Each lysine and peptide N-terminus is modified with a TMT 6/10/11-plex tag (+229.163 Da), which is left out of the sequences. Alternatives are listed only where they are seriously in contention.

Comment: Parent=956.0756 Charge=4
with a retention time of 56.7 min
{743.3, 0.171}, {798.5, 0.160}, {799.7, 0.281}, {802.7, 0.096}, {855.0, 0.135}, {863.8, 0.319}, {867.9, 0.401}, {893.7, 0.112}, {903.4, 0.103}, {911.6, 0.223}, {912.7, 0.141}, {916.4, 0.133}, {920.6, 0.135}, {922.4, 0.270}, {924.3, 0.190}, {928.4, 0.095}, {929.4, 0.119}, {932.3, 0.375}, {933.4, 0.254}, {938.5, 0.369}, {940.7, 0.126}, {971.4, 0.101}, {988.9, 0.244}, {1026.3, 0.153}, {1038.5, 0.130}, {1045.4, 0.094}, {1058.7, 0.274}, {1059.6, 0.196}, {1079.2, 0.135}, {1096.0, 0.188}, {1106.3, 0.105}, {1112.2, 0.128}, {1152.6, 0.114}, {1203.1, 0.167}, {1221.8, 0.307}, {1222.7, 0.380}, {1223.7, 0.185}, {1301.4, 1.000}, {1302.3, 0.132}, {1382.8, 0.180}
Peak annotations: b5 at 798.5 | y10^2+ at 799.7 | y11^2+ at 863.8 | y19^3+ at 867.9 | y6 at 893.7 | b6 at 911.6 | b6 isotope at 912.7 | y12^2+ at 932.3 | y13^2+ at 988.9 | y14^2+ at 1038.5 | b7 at 1058.7 | b7 isotope at 1059.6 | y15^2+ at 1096.0 | y16^2+ at 1152.6 | y17^2+ at 1203.1 | b8 at 1221.8 | y20^2+ at 1382.8
Candidate peptides: {"IIVENLFYPVTLDVLHQIFSKFGTVLK": "99%"}
Elemental formula: C176[13C]12H297N36[15N]3O44; Precursor mass error: +5.7 ppm; Backbone bonds with an ion: 13 of 26; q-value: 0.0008; Protein match: Polypyrimidine tract-binding protein 1 (PTBP1, P26599); Location: 186-212

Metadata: In terms of species, the sample is from Homo sapiens. The proteins were cleaved with trypsin. Acquired on Orbitrap Fusion Lumos with CID. Expect fragment mass errors of up to 0.5 m/z.